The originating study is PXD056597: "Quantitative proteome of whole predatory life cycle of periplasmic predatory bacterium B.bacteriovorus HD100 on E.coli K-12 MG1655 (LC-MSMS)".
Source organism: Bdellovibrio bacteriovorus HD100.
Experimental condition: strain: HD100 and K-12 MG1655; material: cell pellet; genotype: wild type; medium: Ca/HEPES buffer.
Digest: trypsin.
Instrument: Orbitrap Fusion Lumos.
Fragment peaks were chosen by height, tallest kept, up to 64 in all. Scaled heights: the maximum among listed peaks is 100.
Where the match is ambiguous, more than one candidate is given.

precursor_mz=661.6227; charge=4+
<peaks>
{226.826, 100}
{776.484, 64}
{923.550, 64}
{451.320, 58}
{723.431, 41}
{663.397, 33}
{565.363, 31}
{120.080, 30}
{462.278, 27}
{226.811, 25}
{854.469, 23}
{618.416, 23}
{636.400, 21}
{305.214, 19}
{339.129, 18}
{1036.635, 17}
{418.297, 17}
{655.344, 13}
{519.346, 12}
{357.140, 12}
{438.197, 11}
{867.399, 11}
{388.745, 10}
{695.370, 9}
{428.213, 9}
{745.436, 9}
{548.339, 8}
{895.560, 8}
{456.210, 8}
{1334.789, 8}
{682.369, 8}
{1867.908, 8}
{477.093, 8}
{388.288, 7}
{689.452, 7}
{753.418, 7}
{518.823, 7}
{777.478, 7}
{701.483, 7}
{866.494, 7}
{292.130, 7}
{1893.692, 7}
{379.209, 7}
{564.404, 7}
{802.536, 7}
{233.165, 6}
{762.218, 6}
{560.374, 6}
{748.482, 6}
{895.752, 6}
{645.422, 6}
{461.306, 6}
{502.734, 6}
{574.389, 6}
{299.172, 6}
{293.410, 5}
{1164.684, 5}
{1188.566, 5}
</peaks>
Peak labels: 451.320 (y1), 565.363 (y2), 636.400 (y3), 723.431 (y4), 854.469 (y5), 655.344 (y10++), 418.297 (b1), 519.346 (b2), 663.397 (b4), 776.484 (b5), 923.550 (b6), 1036.635 (b7), 1164.684 (b8), 1334.789 (b10), 548.339 (y2-NH3), 748.482 (a5), 895.560 (a6), 299.172 (internal-QAV), 357.140 (internal-PDGS), 456.210 (internal-PDGSV), 120.080 (F immonium), 305.214 (cleaved tag)
Leading candidate: (tmtpro)-LTSGLFIQAVPDGSVMSANK(tmtpro)
How sure: very strong, 99%
Mods: a TMTpro tag on the N-terminus and a TMTpro tag on K20 | Elemental formula: C105[13C]14H197N25[15N]4O35S | Calculated mass: 2642.4599 Da | Precursor mass error: +0.7 ppm | Share of listed intensity explained: 55% | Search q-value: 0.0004 | Protein's organism: Bdellovibrio bacteriovorus | Neutral mass: 2642.462 Da